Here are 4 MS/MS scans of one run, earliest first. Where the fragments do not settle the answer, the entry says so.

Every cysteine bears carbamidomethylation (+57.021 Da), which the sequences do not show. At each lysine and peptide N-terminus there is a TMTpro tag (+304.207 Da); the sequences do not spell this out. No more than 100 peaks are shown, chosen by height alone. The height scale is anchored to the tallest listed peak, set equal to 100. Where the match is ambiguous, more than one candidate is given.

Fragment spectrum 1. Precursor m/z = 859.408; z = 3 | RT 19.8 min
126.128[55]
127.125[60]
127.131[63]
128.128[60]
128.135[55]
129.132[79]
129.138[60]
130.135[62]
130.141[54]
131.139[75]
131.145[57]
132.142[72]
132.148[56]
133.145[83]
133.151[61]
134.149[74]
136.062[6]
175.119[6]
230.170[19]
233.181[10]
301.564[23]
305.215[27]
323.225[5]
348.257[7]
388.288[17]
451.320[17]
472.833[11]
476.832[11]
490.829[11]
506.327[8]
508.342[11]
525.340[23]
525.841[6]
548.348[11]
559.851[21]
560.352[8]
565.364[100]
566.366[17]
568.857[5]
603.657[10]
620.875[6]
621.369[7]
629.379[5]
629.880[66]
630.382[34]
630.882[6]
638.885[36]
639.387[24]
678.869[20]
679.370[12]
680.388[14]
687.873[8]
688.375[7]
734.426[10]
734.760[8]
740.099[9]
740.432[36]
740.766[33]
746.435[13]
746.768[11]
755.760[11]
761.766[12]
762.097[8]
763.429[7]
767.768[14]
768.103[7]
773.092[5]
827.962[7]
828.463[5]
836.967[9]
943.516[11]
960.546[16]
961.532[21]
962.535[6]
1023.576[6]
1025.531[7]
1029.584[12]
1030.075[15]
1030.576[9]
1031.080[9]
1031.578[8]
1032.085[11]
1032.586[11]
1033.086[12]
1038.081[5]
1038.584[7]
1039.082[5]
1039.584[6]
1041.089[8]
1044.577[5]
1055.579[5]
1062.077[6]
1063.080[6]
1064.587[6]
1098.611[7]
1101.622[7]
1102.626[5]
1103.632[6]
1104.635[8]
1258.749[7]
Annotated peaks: y1 (451.32), y2 (508.34), y3 (565.36), b2 (548.35), b3++ (490.83), b4-H3PO4++ (525.34), b5-H3PO4++ (568.86), b7-H3PO4++ (687.87), intact tag (305.22), reporter ion (126.13), reporter ion (127.13), reporter ion (127.13), reporter ion (128.13), reporter ion (128.14), reporter ion (129.13), reporter ion (129.14), reporter ion (130.14), reporter ion (130.14), reporter ion (131.14), reporter ion (131.15), reporter ion (132.14), reporter ion (132.15), reporter ion (133.15), reporter ion (133.15), reporter ion (134.15), b4-H3PO4++ isotope (525.84), y3 isotope (566.37), b7-H3PO4++ isotope (688.38)
Best match: SRKS(+79.97)SGT(+79.97)PT(+79.97)M(+15.99)NGGK 90%; else SRKSS(+79.97)GT(+79.97)PT(+79.97)M(+15.99)NGGK 5%
Formula: C79[13C]21H176N23[15N]6O40P3S | Organism: Mus musculus

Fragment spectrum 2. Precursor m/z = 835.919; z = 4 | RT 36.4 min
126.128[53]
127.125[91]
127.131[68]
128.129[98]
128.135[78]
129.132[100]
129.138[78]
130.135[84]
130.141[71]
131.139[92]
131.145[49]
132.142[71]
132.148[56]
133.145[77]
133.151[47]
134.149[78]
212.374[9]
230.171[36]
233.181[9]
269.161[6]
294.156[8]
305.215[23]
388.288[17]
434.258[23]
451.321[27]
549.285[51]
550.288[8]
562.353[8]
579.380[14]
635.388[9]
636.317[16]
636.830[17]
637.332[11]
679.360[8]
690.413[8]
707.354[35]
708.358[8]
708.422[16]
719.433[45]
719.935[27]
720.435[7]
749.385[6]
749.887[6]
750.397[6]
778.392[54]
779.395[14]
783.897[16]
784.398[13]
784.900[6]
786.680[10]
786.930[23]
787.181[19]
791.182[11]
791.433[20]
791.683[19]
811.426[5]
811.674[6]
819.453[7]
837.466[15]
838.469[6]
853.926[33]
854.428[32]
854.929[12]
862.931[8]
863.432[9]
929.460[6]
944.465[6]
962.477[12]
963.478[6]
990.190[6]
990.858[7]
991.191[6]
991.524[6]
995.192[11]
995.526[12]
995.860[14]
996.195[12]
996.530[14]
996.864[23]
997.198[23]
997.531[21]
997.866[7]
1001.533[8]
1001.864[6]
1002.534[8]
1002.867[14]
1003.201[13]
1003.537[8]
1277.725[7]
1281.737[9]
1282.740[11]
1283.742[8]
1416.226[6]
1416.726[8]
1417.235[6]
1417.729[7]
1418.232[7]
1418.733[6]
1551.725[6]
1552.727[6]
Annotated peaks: y1 (451.32), y2 (579.38), y3 (708.42), y5++ (635.39), y7++ (719.43), b1 (434.26), b2 (549.29), y2-NH3 (562.35), y3-H2O (690.41), y4-H2O (819.45), intact tag (305.22), reporter ion (126.13), reporter ion (127.13), reporter ion (127.13), reporter ion (128.13), reporter ion (128.14), reporter ion (129.13), reporter ion (129.14), reporter ion (130.14), reporter ion (130.14), reporter ion (131.14), reporter ion (131.15), reporter ion (132.14), reporter ion (132.15), reporter ion (133.15), reporter ion (133.15), reporter ion (134.15), b2 isotope (550.29), y7++ isotope (719.94), y7++ 2nd isotope (720.44)
Best match: EN(+0.98)S(+79.97)AAPS(+79.97)PGRPQSASPAKEEQK as its M+1 isotope 90%
Formula: C117[13C]21H228N32[15N]6O52P2 | Organism: Mus musculus

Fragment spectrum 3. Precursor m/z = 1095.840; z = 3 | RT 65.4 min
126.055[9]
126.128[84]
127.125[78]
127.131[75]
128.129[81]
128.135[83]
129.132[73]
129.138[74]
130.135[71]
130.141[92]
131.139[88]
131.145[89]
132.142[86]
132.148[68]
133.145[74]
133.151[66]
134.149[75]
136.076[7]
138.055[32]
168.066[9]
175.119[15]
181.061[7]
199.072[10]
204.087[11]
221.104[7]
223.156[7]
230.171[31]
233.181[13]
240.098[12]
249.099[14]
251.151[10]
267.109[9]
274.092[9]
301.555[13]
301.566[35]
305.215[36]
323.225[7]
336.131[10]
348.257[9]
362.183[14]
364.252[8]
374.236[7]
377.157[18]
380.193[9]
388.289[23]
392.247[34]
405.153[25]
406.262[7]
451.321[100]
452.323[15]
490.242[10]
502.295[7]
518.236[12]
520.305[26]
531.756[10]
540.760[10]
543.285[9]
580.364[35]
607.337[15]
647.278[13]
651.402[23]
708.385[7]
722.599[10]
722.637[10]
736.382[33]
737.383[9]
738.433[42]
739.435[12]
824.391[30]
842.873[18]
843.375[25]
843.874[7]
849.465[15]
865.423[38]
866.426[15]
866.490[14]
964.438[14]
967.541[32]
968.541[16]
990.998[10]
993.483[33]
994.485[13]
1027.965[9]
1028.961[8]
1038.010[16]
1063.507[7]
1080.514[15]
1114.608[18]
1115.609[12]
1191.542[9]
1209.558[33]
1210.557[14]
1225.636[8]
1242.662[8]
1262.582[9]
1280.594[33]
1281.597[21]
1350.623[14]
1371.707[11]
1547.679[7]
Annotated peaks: y1 (451.32), y2 (580.36), y3 (651.40), y4 (738.43), y5 (866.49), y6 (967.54), y7 (1114.61), y8 (1242.66), y9 (1371.71), b1 (392.25), b2 (520.31), b3 (607.34), b4 (736.38), b5 (865.42), b6 (993.48), b7 (1080.51), b8 (1209.56), b9 (1280.59), y5-NH3 (849.47), y8-NH3 (1225.64), b2-H2O (502.30), b8-H2O (1191.54), b9-H2O (1262.58), a1 (364.25), a4 (708.39), internal HL-CO (223.16), internal EH-H2O (249.10), internal HL (251.15), internal EH (267.11), internal EHL-H2O (362.18), internal EHL (380.19), intact tag (305.22), reporter ion (126.13), reporter ion (127.13), reporter ion (127.13), reporter ion (128.13), reporter ion (128.14), reporter ion (129.13), reporter ion (129.14), reporter ion (130.14), reporter ion (130.14), reporter ion (131.14), reporter ion (131.15), reporter ion (132.14), reporter ion (132.15), reporter ion (133.15), reporter ion (133.15), reporter ion (134.15), y1 isotope (452.32), b4 isotope (737.38), y4 isotope (739.44), b5 isotope (866.43), y6 isotope (968.54), b6 isotope (994.49), y7 isotope (1115.61), b8 isotope (1210.56), b9 isotope (1281.60)
Best match: SQSEEQSEASS(+79.97)EHLEQFTQSAEK as its M+1 isotope 85%; else SQSEEQSEAS(+79.97)SEHLEQFTQSAEK as its M+1 isotope 10%
Formula: C121[13C]14H213N32[15N]4O56P | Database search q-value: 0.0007 | Organism: Mus musculus

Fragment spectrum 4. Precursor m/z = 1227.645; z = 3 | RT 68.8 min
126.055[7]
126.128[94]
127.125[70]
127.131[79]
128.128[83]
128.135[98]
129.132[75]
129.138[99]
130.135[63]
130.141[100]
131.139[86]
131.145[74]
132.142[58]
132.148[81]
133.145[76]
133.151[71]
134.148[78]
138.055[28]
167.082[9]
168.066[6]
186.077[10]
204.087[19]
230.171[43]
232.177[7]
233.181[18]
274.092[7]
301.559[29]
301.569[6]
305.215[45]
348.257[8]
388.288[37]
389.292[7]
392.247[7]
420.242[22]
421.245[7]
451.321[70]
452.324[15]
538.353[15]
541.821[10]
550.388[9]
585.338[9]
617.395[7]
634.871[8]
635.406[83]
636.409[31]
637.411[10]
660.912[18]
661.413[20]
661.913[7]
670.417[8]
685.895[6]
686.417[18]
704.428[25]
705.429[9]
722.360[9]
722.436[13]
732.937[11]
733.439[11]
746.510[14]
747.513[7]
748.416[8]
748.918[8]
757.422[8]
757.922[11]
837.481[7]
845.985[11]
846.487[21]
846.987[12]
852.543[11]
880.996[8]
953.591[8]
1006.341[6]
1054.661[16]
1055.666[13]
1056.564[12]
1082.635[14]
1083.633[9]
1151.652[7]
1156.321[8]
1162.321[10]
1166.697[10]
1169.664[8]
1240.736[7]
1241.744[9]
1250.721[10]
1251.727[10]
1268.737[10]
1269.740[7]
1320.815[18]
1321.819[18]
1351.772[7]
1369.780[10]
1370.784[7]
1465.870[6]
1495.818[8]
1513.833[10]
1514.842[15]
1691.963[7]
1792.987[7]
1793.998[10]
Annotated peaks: y1 (451.32), y2 (538.35), y3 (635.41), b1 (420.24), b2 (852.54), b3 (953.59), b4 (1082.64), b4++ (541.82), b5 (1169.66), b5++ (585.34), b6 (1268.74), b6++ (634.87), b7 (1369.78), b9 (1513.83), b9++ (757.42), y3-H2O (617.40), y4-H3PO4 (704.43), y7-H3PO4 (1320.82), y7-H3PO4++ (660.91), y9-H3PO4++ (732.94), y11-H3PO4++ (845.99), b5-H2O (1151.65), b6-H2O (1250.72), b7-H2O (1351.77), b9-H2O (1495.82), b9-H2O++ (748.42), b12-H3PO4 (1792.99), a1 (392.25), a6 (1240.74), intact tag (305.22), reporter ion (126.13), reporter ion (127.13), reporter ion (127.13), reporter ion (128.13), reporter ion (128.14), reporter ion (129.13), reporter ion (129.14), reporter ion (130.14), reporter ion (130.14), reporter ion (131.14), reporter ion (131.15), reporter ion (132.14), reporter ion (132.15), reporter ion (133.15), reporter ion (133.15), reporter ion (134.15), b1 isotope (421.25), y1 isotope (452.32), y3 isotope (636.41), y3 2nd isotope (637.41), y7-H3PO4++ isotope (661.41), y7-H3PO4++ 2nd isotope (661.91), y4-H3PO4 isotope (705.43), y9-H3PO4++ isotope (733.44), b9-H2O++ isotope (748.92), b9++ isotope (757.92), y11-H3PO4++ isotope (846.49), y11-H3PO4++ 2nd isotope (846.99), b4 isotope (1083.63), a6 isotope (1241.74), b6-H2O isotope (1251.73), b6 isotope (1269.74), y7-H3PO4 isotope (1321.82), b7 isotope (1370.78), b9 isotope (1514.84), b12-H3PO4 isotope (1794.00)
Best match: DKTESVTSGPLS(+79.97)PEGSPSKS(+79.97)PSK as its M+2 isotope 60%; else DKTESVTSGPLS(+79.97)PEGSPS(+79.97)KSPSK as its M+2 isotope 35%
Organism: Mus musculus

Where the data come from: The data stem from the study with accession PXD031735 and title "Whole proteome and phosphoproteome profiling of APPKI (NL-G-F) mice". Taxonomy: Mus musculus. Brains lysed, digested, labeled with 16 TMT tags and pooled; basic pH RP fractionation, 95% phosphopeptide enrichment and 5% whole proteome; nano-LC 2.5 h (proteome) or 4 h (phospho) gradient on Q Exactive HF. Conditions of this sample: material: brain. The peptides come from proteins digested with trypsin. Setup: Q Exactive HF, HCD.